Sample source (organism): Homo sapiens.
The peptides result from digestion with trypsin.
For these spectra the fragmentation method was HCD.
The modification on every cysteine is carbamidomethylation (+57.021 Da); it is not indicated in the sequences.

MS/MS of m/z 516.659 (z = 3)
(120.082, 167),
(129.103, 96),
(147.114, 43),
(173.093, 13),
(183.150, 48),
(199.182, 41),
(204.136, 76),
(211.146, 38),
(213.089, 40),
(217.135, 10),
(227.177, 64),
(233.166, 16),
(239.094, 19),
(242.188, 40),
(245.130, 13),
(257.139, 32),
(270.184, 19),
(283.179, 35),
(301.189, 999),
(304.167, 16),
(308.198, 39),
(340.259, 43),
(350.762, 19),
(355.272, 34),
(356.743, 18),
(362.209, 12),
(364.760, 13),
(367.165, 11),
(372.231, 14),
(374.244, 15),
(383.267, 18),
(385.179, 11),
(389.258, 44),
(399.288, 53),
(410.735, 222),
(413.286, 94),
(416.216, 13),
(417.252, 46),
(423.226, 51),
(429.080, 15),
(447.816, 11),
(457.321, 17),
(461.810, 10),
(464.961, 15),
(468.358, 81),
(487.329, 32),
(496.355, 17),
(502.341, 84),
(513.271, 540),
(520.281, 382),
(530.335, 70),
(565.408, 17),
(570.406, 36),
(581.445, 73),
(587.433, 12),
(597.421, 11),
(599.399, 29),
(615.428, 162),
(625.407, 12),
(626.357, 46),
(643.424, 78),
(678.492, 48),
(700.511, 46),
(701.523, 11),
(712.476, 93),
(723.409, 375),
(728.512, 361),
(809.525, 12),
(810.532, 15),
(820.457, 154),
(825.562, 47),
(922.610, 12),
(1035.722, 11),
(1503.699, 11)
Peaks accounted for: 147.114: y1, 204.136: y2, 301.189: y3, 416.216: y4, 513.271: y5, 257.139: y5++, 626.357: y6, 723.409: y7, 362.209: y7++, 820.457: y8, 410.735: y8++, 242.188: b2, 355.272: b3, 468.358: b4, 581.445: b5, 728.512: b6, 364.760: b6++, 825.562: b7, 413.286: b7++, 461.810: b8++, 129.103: y1-H2O, 283.179: y3-H2O, 183.150: internal PI-CO, 199.182: internal II-CO, 211.146: internal PI, 213.089: internal PD, 217.135: internal FP-CO, 227.177: internal II, 245.130: internal FP, 308.198: internal PPI, 340.259: internal III, 367.165: internal PDPG, 374.244: internal IIF, 423.226: internal PIPD, 487.329: internal IIIF, 520.281: internal PPIPD, 120.082: imm(F)
Likeliest peptide: LKIIIFPPIPDPGK (prob. 99%)
Cleavages seen: 12 of 13
Source protein: Interleukin-13 receptor subunit alpha-1 (IL13RA1, P78552)
Species: Homo sapiens
Order taken from the database: L1-K2